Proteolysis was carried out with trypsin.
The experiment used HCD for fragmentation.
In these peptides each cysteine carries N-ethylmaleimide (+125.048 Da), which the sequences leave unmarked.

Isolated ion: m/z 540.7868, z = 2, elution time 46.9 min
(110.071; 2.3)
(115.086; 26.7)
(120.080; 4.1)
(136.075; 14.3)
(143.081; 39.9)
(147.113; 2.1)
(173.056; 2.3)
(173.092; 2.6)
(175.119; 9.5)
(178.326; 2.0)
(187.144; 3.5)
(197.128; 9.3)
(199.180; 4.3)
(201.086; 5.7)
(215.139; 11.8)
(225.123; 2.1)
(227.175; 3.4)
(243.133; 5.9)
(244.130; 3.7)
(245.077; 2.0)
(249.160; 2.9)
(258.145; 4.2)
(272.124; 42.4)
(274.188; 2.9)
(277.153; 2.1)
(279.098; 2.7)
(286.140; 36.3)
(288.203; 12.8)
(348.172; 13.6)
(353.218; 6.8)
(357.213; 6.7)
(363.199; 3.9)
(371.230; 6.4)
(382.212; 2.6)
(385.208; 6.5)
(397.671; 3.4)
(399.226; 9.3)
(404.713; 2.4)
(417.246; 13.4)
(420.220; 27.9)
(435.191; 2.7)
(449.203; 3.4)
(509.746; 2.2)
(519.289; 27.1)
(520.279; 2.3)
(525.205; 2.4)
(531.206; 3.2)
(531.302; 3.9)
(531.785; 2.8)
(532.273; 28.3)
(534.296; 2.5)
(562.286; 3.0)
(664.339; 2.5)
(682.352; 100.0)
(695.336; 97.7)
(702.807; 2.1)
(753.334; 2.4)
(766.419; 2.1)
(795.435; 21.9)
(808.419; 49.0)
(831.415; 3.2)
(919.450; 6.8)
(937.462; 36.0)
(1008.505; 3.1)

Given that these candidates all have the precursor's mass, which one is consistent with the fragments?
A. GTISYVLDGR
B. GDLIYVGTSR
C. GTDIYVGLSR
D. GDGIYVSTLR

B, GDLIYVGTSR. Matches (b and y ions) = 1 for A, 10 for B, 1 for C and 3 for D.

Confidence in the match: 99%
Peak identities:
175.119 y1
363.199 y3
420.220 y4
519.289 y5
682.352 y6
795.435 y7
173.056 b2
286.140 b3
399.226 b4
562.286 b5
664.339 y6-H2O
258.145 a3
371.230 a4
534.296 a5
531.785 p-H2O²⁺
532.273 p-NH3²⁺
136.075 imm Y
Looks chimeric with: AAEIYDELR/2 at m/z 540.27, with b2 143.081, b3 272.124, y2 288.203, b4 385.208, y3 417.246, y5 695.336, y6 808.419, y7 937.462, y8 1008.505